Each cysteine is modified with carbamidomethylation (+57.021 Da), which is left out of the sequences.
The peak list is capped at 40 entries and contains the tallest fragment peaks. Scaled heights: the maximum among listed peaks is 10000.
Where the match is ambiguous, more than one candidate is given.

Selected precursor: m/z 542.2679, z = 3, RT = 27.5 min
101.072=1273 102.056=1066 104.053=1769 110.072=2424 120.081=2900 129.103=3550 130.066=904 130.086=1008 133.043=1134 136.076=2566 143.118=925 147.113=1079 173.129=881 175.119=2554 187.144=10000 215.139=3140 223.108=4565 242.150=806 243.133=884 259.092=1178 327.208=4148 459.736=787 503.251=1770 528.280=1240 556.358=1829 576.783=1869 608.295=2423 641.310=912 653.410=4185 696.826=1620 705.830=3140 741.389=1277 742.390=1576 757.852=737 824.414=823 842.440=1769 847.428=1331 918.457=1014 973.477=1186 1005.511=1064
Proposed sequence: TLEEFSAGEQKTER
Confidence: firm, 99%
Other contenders: n/a
Modifications: none | Elemental formula: C68H109N19O27 | Monoisotopic mass: 1623.7740 Da | Share of listed intensity explained: 45% | Protein: Growth arrest and DNA damage-inducible protein GADD45 alpha (GADD45A, P24522) | Location: 2-15 | Taxon: Homo sapiens | Order not shown by the fragments: T1-L2, G8-E13
Peak labels: 187.14 is a2; 215.14 is b2; 705.83 is y12²⁺; 120.08 is Imm-F; 175.12 is y1; 576.78 is y10²⁺; 503.25 is y9²⁺; 696.83 is y12-H2O²⁺; 847.43 is y7; 101.07 is Imm-Q; 259.09 is internal EE; 102.06 is Imm-E; 918.46 is y8; 641.31 is y11²⁺; 243.13 is internal LE; 459.74 is y8²⁺

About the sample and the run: Material from Homo sapiens was analysed. Sample details: strain: HEK293T; medium: DMEM with 10% fetal calf serum and 2 mM glutamine; method: Q Exactive, HCD, label-free. Peptides were produced with trypsin as the protease. Fragmentation was carried out by HCD.